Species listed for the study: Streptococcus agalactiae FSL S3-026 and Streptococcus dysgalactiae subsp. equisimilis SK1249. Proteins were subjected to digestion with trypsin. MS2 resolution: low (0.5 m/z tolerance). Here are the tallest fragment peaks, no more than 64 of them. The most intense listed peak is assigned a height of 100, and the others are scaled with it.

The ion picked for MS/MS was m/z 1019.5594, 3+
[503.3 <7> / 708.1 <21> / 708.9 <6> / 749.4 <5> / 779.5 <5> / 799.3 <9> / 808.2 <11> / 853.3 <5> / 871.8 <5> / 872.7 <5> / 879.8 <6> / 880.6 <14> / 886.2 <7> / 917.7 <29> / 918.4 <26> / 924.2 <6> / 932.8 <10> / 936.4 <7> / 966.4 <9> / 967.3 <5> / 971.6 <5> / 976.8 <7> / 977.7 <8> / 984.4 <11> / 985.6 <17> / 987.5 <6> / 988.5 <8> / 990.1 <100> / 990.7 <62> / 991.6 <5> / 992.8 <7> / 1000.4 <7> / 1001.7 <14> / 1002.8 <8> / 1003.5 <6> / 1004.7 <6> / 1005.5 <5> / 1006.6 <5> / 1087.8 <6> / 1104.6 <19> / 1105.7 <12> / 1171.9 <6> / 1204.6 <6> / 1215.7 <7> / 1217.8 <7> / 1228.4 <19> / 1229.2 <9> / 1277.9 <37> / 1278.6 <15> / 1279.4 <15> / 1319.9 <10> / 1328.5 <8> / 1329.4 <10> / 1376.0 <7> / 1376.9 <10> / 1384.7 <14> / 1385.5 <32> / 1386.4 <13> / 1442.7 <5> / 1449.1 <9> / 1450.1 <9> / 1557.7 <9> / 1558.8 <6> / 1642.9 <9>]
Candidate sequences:
1. AITHAVGVQLNPNVTVQQVDQEIVTLQAA (90%)
Modifications: none
Chemical formula: C133H222N38O44
Monoisotopic mass: 3055.6302 Da
Intensity explained: 35%
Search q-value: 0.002
Observed mass: 3055.656 Da
Cleavage: one end was not made by the enzyme
Stretches of unproven order: A1-V8, Q9-L10, P12-V14, T15-V16, Q17-V19, D20-E22
Peaks accounted for: y5 at 503.3, y13 at 1442.7, y15 at 1642.9, b8 at 749.4, b10 at 990.7, b11 at 1104.6, b14++ at 708.1, b16++ at 808.2, b19++ at 985.6, b22++ at 1171.9, b23++ at 1228.4, b24++ at 1277.9, b25++ at 1328.5, b26++ at 1384.7, b27++ at 1449.1, b16-H2O++ or b16-NH3++ at 799.3, b10 isotope at 991.6, b11 isotope at 1105.7